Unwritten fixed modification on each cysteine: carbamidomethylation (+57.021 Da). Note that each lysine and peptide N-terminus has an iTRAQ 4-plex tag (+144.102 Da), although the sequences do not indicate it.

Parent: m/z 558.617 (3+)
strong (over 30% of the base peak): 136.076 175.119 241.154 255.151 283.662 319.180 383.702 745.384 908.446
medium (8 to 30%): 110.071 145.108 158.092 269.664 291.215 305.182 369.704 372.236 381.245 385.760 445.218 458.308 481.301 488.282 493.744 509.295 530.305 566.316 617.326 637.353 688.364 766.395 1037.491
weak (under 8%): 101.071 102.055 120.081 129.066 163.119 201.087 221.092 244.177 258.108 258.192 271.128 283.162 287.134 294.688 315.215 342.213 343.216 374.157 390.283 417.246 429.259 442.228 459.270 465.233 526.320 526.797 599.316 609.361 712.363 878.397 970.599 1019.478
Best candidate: IGGHGAEYGAEALER (almost certain)
Cleavages seen: 13 of 14; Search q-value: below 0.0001; Order not fixed by the main ion series: L13-E14
What each peak is:
| m/z | ion |
|---|---|
| 175.12 | y1 |
| 417.25 | y3 |
| 488.28 | y4 |
| 617.33 | y5 |
| 688.36 | y6 |
| 745.38 | y7 |
| 908.45 | y8 |
| 1037.49 | y9 |
| 258.19 | b1 |
| 315.22 | b2 |
| 372.24 | b3 |
| 509.30 | b4 |
| 255.15 | b4²⁺ |
| 566.32 | b5 |
| 283.66 | b5²⁺ |
| 637.35 | b6 |
| 319.18 | b6²⁺ |
| 766.40 | b7 |
| 383.70 | b7²⁺ |
| 465.23 | b8²⁺ |
| 493.74 | b9²⁺ |
| 158.09 | y1-NH3 |
| 287.13 | y2-NH3 |
| 599.32 | y5-H2O |
| 1019.48 | y9-H2O |
| 481.30 | a4 |
| 609.36 | a6 |
| 101.07 | internal-GA-CO |
| 129.07 | internal-GA |
| 201.09 | internal-AE |
| 221.09 | internal-YG |
| 258.11 | internal-GAE |
| 102.06 | immonium E |
| 110.07 | immonium H |
| 136.08 | immonium Y |
| 145.11 | intact tag |

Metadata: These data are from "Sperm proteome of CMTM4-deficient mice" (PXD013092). The origin of the sample is Mus musculus. The sample was digested using trypsin. The instrument was Q Exactive.